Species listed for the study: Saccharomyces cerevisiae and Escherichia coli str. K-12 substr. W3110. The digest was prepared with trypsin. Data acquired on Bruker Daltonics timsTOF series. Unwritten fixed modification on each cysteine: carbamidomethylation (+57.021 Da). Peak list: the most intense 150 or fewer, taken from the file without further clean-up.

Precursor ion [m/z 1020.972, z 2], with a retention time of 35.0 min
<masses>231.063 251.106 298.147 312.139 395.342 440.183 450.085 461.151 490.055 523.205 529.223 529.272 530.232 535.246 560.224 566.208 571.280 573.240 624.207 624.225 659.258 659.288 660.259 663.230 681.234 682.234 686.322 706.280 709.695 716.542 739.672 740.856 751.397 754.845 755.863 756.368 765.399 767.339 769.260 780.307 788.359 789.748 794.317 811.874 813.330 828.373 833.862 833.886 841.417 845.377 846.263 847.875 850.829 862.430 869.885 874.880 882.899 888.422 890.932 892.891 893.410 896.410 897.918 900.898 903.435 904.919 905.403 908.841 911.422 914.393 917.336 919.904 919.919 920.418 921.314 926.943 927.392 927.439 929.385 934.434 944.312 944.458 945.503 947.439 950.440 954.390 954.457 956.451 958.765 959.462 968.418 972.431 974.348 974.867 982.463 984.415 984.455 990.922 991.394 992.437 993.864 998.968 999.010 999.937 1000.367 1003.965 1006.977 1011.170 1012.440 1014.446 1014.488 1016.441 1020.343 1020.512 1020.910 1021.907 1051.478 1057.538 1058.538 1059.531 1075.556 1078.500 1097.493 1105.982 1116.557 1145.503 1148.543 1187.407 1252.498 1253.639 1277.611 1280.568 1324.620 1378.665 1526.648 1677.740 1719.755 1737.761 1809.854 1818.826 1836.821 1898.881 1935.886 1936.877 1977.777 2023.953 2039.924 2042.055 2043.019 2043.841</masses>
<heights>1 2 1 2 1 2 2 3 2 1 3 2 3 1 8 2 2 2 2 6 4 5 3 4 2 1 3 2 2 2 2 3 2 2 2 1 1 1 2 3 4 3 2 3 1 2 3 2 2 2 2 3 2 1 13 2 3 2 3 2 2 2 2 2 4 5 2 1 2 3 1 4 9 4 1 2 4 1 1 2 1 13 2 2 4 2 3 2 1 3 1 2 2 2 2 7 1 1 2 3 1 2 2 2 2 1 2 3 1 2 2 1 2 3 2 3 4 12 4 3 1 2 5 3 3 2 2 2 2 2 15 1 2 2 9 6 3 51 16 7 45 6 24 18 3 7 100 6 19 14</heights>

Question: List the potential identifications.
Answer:
1) AAAEGEMKGVLGYTEDDVVS (0.99)

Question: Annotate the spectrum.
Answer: 927.392 is y(8)+, 984.415 is y(9)+, 1097.493 is y(10)+, 1898.881 is y(18)+, 529.223 is b(6)+, 788.359 is b(8)+, 845.377 is b(9)+, 944.458 is b(10)+, 1057.538 is b(11)+, 529.272 is b(11)++, 1277.611 is b(13)+, 1378.665 is b(14)+, 811.874 is b(16)++, 1737.761 is b(17)+, 1836.821 is b(18)+, 1935.886 is b(19)+, 1809.854 is y(17)-H2O+, 905.403 is y(17)-H2O++, 1719.755 is b(17)-H2O+, 1818.826 is b(18)-H2O+, 959.462 is b(19)-H2O++, 461.151 is int. TEDD, 1058.538 is b(11)+ isotope, 1936.877 is b(19)+ isotope

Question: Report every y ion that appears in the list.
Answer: y8, y9, y10 and y18.

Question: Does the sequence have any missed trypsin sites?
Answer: 1 in total, after K8.